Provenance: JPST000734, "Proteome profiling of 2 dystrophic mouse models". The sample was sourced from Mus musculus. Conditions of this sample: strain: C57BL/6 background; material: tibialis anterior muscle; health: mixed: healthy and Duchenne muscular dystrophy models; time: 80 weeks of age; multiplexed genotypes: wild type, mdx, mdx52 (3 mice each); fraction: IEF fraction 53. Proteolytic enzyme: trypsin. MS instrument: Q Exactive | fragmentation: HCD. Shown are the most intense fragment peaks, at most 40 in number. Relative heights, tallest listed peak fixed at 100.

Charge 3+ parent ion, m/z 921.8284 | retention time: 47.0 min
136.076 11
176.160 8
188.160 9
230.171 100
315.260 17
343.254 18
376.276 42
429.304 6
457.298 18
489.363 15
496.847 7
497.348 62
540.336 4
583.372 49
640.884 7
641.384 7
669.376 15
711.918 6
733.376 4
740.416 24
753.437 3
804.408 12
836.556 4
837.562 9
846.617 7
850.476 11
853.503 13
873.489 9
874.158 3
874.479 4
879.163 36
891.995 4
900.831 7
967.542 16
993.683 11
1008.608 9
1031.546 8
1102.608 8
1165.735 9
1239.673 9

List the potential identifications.
(tmt)-LNM(ox)EAINYM(ox)AADGDFK(tmt)IK(tmt) - near certain

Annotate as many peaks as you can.
136.076,immonium Y
230.171,intact tag
315.260,a1
343.254,b1
376.276,y1
429.304,a2
457.298,b2
489.363,y2
497.348,y4^2
540.336,b3-CH4SO
583.372,y6^2
640.884,y7^2
641.384,y7^2+i
669.376,b4-CH4SO
711.918,y9^2
733.376,b4
740.416,b5-CH4SO
804.408,b5
846.617,y3
853.503,b6-CH4SO
967.542,b7-CH4SO
993.683,y4
1031.546,b7
1165.735,y6

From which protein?
Galectin-1 (Lgals1, P16045), residues 113 to 130.

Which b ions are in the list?
b1, b2, b4, b5 and b7.

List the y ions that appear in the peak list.
y1, y2, y3, y4, y6, y7 and y9.

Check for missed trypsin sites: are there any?
1 left uncut: after K16.